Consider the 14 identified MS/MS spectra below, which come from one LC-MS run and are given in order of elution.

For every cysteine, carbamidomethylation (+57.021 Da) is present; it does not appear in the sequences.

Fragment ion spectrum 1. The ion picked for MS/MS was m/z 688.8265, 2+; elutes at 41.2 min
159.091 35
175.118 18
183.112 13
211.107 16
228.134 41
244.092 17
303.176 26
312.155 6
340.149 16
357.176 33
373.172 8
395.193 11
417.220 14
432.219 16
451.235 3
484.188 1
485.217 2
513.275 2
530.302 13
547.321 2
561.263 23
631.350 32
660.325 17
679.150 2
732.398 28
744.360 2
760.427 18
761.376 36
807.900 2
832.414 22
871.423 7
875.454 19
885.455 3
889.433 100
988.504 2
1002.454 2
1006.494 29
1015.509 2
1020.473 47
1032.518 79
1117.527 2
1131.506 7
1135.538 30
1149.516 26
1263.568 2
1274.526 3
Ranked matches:
#1 LNEMGATVEEQR: 99%
Mass error: -1.3 ppm
Peak assignments: 175.118: y(1), 211.107: b(2)-NH3, 228.134: b(2), 244.092: internal-NE, 303.176: y(2), 340.149: b(3)-NH3, 357.176: b(3), 432.219: y(3), 561.263: y(4), 660.325: y(5), 761.376: y(6), 832.414: y(7), 871.423: y(8)-H2O, 889.433: y(8), 1020.473: y(9), 1131.506: y(10)-H2O, 1149.516: y(10), 1263.568: y(11)

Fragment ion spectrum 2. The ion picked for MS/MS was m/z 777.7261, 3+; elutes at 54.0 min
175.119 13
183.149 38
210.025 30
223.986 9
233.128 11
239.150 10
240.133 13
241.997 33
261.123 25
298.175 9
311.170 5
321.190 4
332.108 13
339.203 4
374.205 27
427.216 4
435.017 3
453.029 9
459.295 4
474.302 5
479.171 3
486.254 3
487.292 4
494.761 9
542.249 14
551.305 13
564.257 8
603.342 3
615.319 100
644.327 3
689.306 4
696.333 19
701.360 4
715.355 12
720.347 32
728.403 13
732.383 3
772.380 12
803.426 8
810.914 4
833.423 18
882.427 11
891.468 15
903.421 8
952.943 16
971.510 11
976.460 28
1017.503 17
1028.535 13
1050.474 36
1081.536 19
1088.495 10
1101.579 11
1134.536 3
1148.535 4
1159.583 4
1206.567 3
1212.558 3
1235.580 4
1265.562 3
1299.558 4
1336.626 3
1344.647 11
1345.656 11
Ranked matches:
#1 VAPLSEDFKGQMGPAAEEAKQK: 90%
Mass error: -0.5 ppm
Peak assignments: 474.302: y(4), 486.254: y(9)++, 603.342: y(5), 644.327: y(12)++, 715.355: y(6)-NH3, 720.347: b(14)-H2O++, 732.383: y(6), 803.426: y(7), 971.510: y(9), 1028.535: y(10), 1159.583: y(11), 1344.647: y(13), 1345.656: y(13) M+1

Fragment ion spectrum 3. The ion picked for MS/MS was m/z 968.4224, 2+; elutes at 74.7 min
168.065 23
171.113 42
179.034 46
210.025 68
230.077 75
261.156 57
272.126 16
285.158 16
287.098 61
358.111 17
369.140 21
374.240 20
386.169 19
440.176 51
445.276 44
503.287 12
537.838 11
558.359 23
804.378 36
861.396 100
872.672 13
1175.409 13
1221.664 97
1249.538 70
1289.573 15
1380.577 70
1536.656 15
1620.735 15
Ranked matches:
#1 AVNDGVMDCLGGEDEINK: 99%
Mass error: -2.4 ppm
Peak assignments: 171.113: b(2), 230.077: internal-ND, 261.156: y(2), 272.126: internal-DGV, 285.158: b(3), 287.098: internal-NDG, 374.240: y(3), 386.169: internal-VNDG, 440.176: b(5)-NH3, 503.287: y(4), 804.378: y(7), 861.396: y(8), 1249.538: y(11), 1380.577: y(12), 1536.656: y(14)

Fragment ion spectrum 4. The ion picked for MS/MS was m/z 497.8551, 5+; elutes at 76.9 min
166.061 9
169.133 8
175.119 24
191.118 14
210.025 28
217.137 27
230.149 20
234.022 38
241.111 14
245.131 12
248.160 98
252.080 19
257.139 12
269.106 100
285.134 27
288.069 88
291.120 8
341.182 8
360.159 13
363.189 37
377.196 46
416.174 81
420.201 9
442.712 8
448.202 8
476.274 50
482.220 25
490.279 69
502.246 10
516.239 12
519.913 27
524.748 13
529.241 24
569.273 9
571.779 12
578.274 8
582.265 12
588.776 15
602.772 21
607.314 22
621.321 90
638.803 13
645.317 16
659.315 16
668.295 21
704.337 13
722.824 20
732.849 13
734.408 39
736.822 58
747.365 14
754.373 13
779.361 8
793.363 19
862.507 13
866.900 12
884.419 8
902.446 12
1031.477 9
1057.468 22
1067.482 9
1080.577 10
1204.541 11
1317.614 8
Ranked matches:
#1 VFKGNHYFHFQSMKIMLMAR: 90%
Mass error: +0.4 ppm
Peak assignments: 175.119: y(1), 377.196: y(3), 490.279: y(4), 621.321: y(5), 704.337: y(17)+++, 734.408: y(6), 747.365: b(18)+++, 862.507: y(7), 1080.577: y(9)

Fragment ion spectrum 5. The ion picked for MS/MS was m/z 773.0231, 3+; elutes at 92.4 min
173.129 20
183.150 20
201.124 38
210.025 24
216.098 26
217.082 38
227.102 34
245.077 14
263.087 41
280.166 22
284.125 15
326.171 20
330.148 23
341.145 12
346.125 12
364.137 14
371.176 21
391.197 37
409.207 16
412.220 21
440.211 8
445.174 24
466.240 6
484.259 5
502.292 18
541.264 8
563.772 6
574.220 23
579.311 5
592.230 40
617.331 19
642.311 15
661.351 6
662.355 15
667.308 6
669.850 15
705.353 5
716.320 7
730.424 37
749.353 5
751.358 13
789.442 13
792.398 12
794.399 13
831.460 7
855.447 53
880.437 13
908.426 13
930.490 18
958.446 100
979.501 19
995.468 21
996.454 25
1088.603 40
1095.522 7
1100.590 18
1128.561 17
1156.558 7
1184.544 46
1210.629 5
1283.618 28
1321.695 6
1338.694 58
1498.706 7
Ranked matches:
#1 VEDTDRLEPEVSQLNPMTDE: 90%
Mass error: +2.0 ppm
Peak assignments: 201.124: a(2), 245.077: y(2)-H2O, 263.087: y(2), 326.171: internal-PEV, 330.148: internal-PMT, 346.125: y(3)-H2O, 364.137: y(3), 445.174: internal-PMTD, 541.264: internal-PEVSQ, 574.220: y(5)-H2O, 592.230: y(5), 642.311: b(11)++, 716.320: b(6), 958.446: b(8), 1156.558: a(10), 1184.544: b(10), 1283.618: b(11), 1498.706: b(13)

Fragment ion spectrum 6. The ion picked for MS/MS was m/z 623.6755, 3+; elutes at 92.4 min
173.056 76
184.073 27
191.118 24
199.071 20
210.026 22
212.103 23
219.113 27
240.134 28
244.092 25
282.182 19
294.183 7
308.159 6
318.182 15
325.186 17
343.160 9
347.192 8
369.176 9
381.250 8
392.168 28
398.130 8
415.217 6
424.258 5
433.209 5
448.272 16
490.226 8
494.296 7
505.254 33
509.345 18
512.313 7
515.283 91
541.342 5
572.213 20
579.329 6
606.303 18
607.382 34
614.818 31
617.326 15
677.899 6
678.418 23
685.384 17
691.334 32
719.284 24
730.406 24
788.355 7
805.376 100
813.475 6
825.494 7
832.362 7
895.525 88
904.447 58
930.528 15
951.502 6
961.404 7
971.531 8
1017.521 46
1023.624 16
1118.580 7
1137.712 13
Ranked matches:
#1 DGAGDVAFIKPLAVPAAEK: 90%
Mass error: +0.2 ppm
Peak assignments: 173.056: b(2), 240.134: internal-PAA, 244.092: b(3), 282.182: internal-PLA, 318.182: internal-VAF, 343.160: internal-AGDV, 347.192: y(3), 369.176: internal-PAAE, 381.250: internal-PLAV, 398.130: b(5)-H2O, 433.209: internal-DVAF, 512.313: y(10)++, 515.283: y(5), 685.384: y(7), 895.525: y(9), 1023.624: y(10)

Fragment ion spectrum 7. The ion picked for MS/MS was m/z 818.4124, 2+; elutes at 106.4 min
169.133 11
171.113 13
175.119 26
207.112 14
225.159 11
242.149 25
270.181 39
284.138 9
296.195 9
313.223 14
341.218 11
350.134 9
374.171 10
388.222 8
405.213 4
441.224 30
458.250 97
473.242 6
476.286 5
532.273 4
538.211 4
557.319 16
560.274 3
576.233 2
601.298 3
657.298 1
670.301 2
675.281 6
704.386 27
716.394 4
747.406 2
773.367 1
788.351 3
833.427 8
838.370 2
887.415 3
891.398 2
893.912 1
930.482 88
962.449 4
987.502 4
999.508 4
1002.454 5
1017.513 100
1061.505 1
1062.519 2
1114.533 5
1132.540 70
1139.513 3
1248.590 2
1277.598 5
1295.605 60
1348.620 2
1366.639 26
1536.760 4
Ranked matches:
#1 VGLAYDSPEFVPWR: 99%
Mass error: +0.6 ppm
Peak assignments: 171.113: internal-GL, 175.119: y(1), 242.149: internal-GLA, 270.181: b(3), 284.138: internal-PW, 313.223: a(4), 341.218: b(4), 350.134: internal-AYD, 374.171: internal-PEF, 405.213: internal-GLAY, 441.224: y(3)-NH3, 458.250: y(3), 473.242: internal-PEFV, 557.319: y(4), 601.298: b(6)-H2O, 704.386: y(5), 833.427: y(6), 930.482: y(7), 999.508: y(8)-H2O, 1017.513: y(8), 1114.533: y(9)-H2O, 1132.540: y(9), 1277.598: y(10)-H2O, 1295.605: y(10), 1348.620: y(11)-H2O, 1366.639: y(11)

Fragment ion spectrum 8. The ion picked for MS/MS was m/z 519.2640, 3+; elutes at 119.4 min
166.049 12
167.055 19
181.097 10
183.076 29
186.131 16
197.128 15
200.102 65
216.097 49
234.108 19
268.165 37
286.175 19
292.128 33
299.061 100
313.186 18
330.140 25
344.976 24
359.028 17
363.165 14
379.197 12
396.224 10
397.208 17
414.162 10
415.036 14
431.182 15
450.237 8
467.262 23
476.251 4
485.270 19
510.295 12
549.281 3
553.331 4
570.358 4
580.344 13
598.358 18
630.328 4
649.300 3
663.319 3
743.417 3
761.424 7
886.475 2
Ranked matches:
#1 AQLTALYQAFTNTN: 90%
Mass error: +1.5 ppm
Peak assignments: 183.076: b(2)-NH3, 200.102: b(2), 216.097: y(2)-H2O, 234.108: y(2), 268.165: internal-LTA-H2O, 286.175: internal-LTA, 292.128: internal-YQ, 313.186: b(3), 330.140: y(3)-H2O, 363.165: internal-YQA, 396.224: b(4)-H2O, 397.208: b(4)-NH3, 467.262: b(5)-H2O, 476.251: internal-ALYQ, 485.270: b(5), 570.358: a(6), 580.344: b(6)-H2O, 598.358: b(6), 761.424: b(7)

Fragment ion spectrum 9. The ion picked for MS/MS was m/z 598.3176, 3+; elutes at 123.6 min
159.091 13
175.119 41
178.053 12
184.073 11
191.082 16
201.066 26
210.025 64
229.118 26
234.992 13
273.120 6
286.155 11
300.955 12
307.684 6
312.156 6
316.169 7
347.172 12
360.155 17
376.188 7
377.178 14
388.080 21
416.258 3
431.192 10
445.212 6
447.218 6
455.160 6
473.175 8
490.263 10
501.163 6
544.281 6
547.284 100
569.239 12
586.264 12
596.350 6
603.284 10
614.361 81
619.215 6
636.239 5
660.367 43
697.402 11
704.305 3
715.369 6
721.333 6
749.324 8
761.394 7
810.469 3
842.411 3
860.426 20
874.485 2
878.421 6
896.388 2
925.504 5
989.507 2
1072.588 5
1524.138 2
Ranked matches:
#1 VEMAILFDLM[Oxidation]PTQIR: 99%
Mass error: +2.6 ppm
Peak assignments: 175.119: y(1), 229.118: b(2), 307.684: y(5)++, 316.169: internal-MAI, 360.155: b(3), 376.188: internal-LFD, 416.258: y(3), 431.192: b(4), 445.212: internal-EMAI, 544.281: b(5), 596.350: y(5)-H2O, 614.361: y(5), 697.402: y(6)-CH4SO, 761.394: y(6), 874.485: y(7), 925.504: y(8)-CH4SO, 989.507: y(8)

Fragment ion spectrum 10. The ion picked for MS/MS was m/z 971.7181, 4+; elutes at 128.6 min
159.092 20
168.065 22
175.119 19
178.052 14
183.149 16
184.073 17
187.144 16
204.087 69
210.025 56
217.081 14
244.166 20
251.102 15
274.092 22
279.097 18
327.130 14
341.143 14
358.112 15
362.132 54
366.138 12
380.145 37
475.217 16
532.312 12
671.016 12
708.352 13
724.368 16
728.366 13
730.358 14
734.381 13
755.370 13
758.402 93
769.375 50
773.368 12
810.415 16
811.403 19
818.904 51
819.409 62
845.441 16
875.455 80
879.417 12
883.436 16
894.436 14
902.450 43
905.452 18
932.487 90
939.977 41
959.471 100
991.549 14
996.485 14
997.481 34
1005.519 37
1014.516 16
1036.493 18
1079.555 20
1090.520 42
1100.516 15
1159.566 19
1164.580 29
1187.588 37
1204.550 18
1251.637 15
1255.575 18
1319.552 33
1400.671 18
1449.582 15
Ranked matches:
#1 LRNEMLFMEVHHVLIFFTDGAYNM[Oxidation]GGSPENTVAK: 85%
Mass error: -2.5 ppm
Peak assignments: 341.143: internal-PEN, 532.312: y(5), 758.402: y(7), 769.375: b(12)++, 818.904: b(13)++, 819.409: b(13)++ M+1, 845.441: y(8), 875.455: b(14)++, 902.450: y(9), 959.471: y(10), 1005.519: b(16)++, 1400.671: b(11)

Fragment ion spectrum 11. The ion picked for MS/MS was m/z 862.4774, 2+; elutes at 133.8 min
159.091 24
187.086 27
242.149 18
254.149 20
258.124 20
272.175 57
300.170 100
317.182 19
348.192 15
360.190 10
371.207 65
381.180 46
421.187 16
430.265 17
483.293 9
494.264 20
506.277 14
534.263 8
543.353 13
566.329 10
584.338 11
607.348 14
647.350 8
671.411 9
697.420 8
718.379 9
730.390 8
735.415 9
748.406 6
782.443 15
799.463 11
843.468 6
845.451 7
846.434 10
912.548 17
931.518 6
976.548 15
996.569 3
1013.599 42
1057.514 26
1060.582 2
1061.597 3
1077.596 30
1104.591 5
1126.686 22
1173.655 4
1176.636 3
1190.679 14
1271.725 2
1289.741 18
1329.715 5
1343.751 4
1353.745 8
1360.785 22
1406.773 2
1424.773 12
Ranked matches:
#1 LWAYLTIQQLLSM[Oxidation]K: 99%
Mass error: +1.4 ppm
Peak assignments: 159.091: imm(W), 242.149: internal-IQ, 258.124: internal-WA, 272.175: a(2), 300.170: b(2), 317.182: y(3)-CH4SO, 348.192: internal-AYL, 371.207: b(3), 381.180: y(3), 421.187: internal-WAY, 430.265: y(4)-CH4SO, 483.293: internal-IQQL, 494.264: y(4), 543.353: y(5)-CH4SO, 607.348: y(5), 647.350: b(5), 671.411: y(6)-CH4SO, 718.379: y(6)-NH3, 730.390: b(6)-H2O, 748.406: b(6), 799.463: y(7)-CH4SO, 843.468: b(7)-H2O, 845.451: y(7)-H2O, 846.434: y(7)-NH3, 912.548: y(8)-CH4SO, 976.548: y(8), 1013.599: y(9)-CH4SO, 1077.596: y(9), 1126.686: y(10)-CH4SO, 1173.655: y(10)-NH3, 1190.679: y(10), 1289.741: y(11)-CH4SO, 1353.745: y(11), 1360.785: y(12)-CH4SO, 1406.773: y(12)-H2O, 1424.773: y(12)

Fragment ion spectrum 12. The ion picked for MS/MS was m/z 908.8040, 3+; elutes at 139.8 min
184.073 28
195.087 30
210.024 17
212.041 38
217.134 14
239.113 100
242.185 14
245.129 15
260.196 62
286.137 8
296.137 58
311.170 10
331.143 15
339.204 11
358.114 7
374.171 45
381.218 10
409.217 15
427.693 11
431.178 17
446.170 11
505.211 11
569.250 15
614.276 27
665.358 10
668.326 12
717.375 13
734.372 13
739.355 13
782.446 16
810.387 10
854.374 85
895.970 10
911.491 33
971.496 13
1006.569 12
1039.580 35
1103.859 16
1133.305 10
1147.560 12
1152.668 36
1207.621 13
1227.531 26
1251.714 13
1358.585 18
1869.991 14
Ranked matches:
#1 THGICVADPFEM[Oxidation]IVLKDFFIDLK: 90%
Mass error: +7.3 ppm
Peak assignments: 195.087: internal-HG, 217.134: internal-PF-CO, 239.113: b(2), 242.185: y(2)-H2O, 245.129: internal-PF, 260.196: y(2), 286.137: internal-VAD, 296.137: b(3), 331.143: internal-GIC, 374.171: internal-PFE, 409.217: b(4), 427.693: b(8)++, 446.170: internal-CVAD, 569.250: b(5), 614.276: b(11)++, 668.326: b(6), 739.355: b(7), 782.446: y(6), 854.374: b(8), 1227.531: b(11)

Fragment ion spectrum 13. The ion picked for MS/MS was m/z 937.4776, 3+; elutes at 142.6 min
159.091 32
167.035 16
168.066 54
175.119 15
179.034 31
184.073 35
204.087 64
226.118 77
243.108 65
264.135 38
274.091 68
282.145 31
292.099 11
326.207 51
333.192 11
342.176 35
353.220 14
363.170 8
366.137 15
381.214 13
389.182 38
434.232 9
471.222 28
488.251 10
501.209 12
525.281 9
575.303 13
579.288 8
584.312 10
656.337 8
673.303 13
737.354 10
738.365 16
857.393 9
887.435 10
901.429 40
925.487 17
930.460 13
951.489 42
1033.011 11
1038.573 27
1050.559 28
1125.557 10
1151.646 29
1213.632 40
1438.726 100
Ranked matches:
#1 NQVELAQFQNTVPQYVTLAEGFWK: 90%
Mass error: +1.2 ppm
Peak assignments: 159.091: imm(W), 243.108: b(2), 333.192: y(2), 342.176: b(3), 389.182: internal-PQY, 471.222: b(4), 488.251: internal-VPQY, 584.312: b(5), 737.354: y(6), 930.460: b(8), 951.489: y(8), 1050.559: y(9), 1213.632: y(10), 1438.726: y(12)

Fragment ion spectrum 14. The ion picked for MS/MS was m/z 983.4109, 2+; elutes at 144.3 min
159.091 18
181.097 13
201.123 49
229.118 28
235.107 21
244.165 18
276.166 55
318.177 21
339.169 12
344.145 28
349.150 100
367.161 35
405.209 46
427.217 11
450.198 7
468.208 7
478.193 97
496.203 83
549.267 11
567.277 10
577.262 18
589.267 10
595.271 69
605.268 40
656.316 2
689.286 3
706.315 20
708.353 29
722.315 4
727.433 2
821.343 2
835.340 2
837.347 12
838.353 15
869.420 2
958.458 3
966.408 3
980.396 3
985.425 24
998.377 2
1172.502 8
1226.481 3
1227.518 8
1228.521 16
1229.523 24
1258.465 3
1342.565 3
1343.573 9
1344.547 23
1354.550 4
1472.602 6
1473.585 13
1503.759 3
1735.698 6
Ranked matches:
#1 [Gln->pyro-Glu]-QGPTEVLM[Oxidation]EM[Oxidation]EDWSGNK: 90%
Mass error: -3.0 ppm
Peak assignments: 159.091: imm(W), 201.123: internal-EV-CO, 229.118: internal-EV, 318.177: y(3), 339.169: a(4), 349.150: b(4)-H2O, 367.161: b(4), 405.209: y(4), 427.217: internal-PTEV, 468.208: a(5), 478.193: b(5)-H2O, 496.203: b(5), 567.277: a(6), 577.262: b(6)-H2O, 595.271: b(6), 689.286: y(6)-NH3, 706.315: y(6), 708.353: b(7), 1258.465: y(10)

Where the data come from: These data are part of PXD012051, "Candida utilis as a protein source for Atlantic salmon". The sample was taken from Salmo salar. Sample conditions: material: blood plasma. Proteins were subjected to digestion with trypsin. MS/MS acquired on Q Exactive.